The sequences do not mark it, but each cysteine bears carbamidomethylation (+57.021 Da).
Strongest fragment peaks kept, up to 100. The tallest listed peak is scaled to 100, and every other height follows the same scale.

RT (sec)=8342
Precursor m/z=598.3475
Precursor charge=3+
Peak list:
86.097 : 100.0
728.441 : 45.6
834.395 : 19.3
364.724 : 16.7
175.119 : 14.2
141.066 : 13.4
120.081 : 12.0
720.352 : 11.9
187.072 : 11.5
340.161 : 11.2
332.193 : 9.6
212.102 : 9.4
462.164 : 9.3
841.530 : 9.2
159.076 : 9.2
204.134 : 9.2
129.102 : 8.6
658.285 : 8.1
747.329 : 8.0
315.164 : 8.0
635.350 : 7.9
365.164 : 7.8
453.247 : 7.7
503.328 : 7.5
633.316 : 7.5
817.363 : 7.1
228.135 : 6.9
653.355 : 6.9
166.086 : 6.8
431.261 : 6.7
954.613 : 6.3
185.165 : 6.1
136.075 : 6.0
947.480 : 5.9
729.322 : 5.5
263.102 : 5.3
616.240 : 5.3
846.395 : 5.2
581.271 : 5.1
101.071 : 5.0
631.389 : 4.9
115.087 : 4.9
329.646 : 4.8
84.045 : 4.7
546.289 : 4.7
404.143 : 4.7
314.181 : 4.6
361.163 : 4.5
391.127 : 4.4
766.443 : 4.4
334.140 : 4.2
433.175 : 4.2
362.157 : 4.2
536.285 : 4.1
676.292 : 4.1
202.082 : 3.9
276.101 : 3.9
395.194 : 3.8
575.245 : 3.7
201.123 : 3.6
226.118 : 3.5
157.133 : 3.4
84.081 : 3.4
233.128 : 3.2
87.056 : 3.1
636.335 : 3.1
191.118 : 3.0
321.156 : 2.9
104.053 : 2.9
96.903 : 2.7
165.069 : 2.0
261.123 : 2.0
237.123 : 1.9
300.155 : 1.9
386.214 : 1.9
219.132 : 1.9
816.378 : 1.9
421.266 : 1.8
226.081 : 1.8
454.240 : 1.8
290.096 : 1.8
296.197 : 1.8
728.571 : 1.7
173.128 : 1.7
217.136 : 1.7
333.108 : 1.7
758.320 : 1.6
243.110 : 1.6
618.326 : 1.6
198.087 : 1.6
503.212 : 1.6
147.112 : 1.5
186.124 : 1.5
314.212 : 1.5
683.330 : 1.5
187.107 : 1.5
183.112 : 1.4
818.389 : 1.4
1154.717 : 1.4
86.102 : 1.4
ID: ADPNQLTVILPQSLKR (prob. 99%)
Chemical formula: C79H137N23O24
Bond coverage: 8 of 15
Order not fixed by the main ion series: A1-D2, P3-L6, T7-V8, S13-K15
Peak identities: 175.119: y(1) +R, 503.328: y(4) +SLK, 631.389: y(5) +Q, 728.441: y(6) +P, 364.724: y(6)(2+), 841.530: y(7) +L, 421.266: y(7)(2+), 954.613: y(8) +I, 1154.717: y(10) +TV, 187.072: b(2) +AD, 159.076: a(2), 340.161: PNQ internal, 453.247: PNQL internal, 84.045: immonium Q-NH3, 84.081: immonium K-NH3, 86.097: immonium L/I, 87.056: immonium N, 101.071: immonium Q
Another precursor seems to contribute: M[Oxidation]QDAITAVINSSDVQGK, 3+, precursor 598.30. Ions: 147.112: y(1), 204.134: y(2), 276.101: b(2), 332.193: y(3), 391.127: b(3), 431.261: y(4), 462.164: b(4), 546.289: y(5), 575.245: b(5), 633.316: y(6), 676.292: b(6), 720.352: y(7), 747.329: b(7), 834.395: y(8), 947.480: y(9)

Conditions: This sample is of Phormidium sp. OSCR origin. Experimental condition: material: cell pellet; treatment: 13C-bicarbonate (2% 13C); setting: stirred photobioreactor, 16:8 h light:dark. The protease here was trypsin. Instrument: Q Exactive; fragmentation: HCD.